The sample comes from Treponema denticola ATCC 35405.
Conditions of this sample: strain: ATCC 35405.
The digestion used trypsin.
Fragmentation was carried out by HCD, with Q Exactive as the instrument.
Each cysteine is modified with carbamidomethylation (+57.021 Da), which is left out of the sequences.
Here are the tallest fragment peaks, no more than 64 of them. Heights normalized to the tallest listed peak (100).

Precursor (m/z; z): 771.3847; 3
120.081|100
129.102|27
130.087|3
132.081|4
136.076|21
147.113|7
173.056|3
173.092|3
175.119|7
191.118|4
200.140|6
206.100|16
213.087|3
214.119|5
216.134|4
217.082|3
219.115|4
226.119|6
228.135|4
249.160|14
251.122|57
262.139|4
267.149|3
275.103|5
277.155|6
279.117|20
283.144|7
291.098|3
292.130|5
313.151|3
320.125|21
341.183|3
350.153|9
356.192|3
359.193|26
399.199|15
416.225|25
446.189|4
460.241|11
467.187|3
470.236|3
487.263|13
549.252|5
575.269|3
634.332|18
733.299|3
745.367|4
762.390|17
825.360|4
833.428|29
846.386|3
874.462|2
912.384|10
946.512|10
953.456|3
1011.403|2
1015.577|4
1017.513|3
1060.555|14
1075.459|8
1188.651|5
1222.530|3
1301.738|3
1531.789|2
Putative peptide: MFATDSKDDLKNIAQFAPGSR - 99%
Mods: none | Chemical formula: C100H158N28O33S | Precursor error: +2.4 ppm | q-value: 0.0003 | Taxon: Treponema denticola | Observed mass: 2311.132 Da
Matched peaks: immonium F (120.081), int AT (173.092), y1 (175.119), int FA-CO (191.118), int NI-CO (200.140), int SK (216.134), int TD (217.082), int FA (219.115), int APG (226.119), int NI (228.135), a2 (251.122), b2 (279.117), int APGS (313.151), b3 (350.153), y4-NH3 (399.199), y4 (416.225), int DSKD (446.189), y5-NH3 (470.236), y5 (487.263), y6 (634.332), y7-NH3 (745.367), y7 (762.390), y8 (833.428), y9 (946.512), b9 (1011.403), y19++ (1017.513), y10 (1060.555), y11 (1188.651), y12 (1301.738), y14 (1531.789)
Likely also present: DGFFYSSYDTPDK, 2+, precursor 771.33. Ions: y1 (147.113), b2 (173.056), y2 (262.139), b3 (320.125), y3 (359.193), y4 (460.241), y5 (575.269), y7 (825.360), y9 (1075.459), y10 (1222.530)